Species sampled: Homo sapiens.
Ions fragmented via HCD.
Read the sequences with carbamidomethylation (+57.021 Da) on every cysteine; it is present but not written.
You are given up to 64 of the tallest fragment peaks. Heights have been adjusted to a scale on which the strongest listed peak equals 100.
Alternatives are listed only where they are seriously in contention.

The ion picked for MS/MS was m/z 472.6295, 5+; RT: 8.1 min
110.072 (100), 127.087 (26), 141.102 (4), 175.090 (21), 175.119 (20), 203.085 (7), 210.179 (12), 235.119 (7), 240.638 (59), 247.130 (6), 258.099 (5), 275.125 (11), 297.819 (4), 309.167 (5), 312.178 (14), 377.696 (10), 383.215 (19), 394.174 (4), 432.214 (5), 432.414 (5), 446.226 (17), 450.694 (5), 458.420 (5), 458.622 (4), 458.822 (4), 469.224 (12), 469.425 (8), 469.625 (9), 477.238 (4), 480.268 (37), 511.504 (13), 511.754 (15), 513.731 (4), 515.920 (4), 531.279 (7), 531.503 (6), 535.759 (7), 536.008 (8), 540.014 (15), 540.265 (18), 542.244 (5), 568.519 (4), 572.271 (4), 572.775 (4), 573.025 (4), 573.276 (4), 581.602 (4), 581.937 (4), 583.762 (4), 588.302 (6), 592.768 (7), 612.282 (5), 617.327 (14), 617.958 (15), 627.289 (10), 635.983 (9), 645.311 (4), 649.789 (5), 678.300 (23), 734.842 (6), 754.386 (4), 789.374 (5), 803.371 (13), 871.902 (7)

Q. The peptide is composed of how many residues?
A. It has 21 residues.

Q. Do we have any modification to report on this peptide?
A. Modifications to report: none.

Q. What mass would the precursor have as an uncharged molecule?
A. Applying (m/z − 1.00728) × 5 yields 2358.111 Da.

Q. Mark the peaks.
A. {"175.119": "y1", "312.178": "y2", "383.215": "y3", "480.268": "y4", "240.638": "y4²⁺", "617.327": "y5", "309.167": "y5²⁺", "754.386": "y6", "377.696": "y6²⁺", "446.226": "y7²⁺", "297.819": "y7³⁺", "531.279": "y9²⁺", "588.302": "y10²⁺", "515.920": "y14³⁺", "635.983": "y17³⁺", "432.214": "y19⁵⁺", "458.420": "y20⁵⁺", "203.085": "b2", "513.731": "b9²⁺", "542.244": "b10²⁺", "592.768": "b11²⁺", "649.789": "b12²⁺", "678.300": "b13²⁺", "734.842": "b14²⁺", "803.371": "b15²⁺", "871.902": "b16²⁺", "581.602": "b16³⁺", "627.289": "b17³⁺", "583.762": "b11-H2O²⁺", "175.090": "a2", "469.224": "precursor-NH3⁵⁺", "235.119": "int. HP", "247.130": "int. HH-CO", "275.125": "int. HH", "110.072": "immonium H", "432.414": "y19⁵⁺ M+1", "458.622": "y20⁵⁺ M+1", "458.822": "y20⁵⁺ M+2", "469.425": "precursor-NH3⁵⁺ M+1", "469.625": "precursor-NH3⁵⁺ M+2", "581.937": "b16³⁺ M+1"}

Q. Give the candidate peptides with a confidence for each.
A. AMNHGRFPDGTNGLHHHPAHR
Assignment confidence: almost certain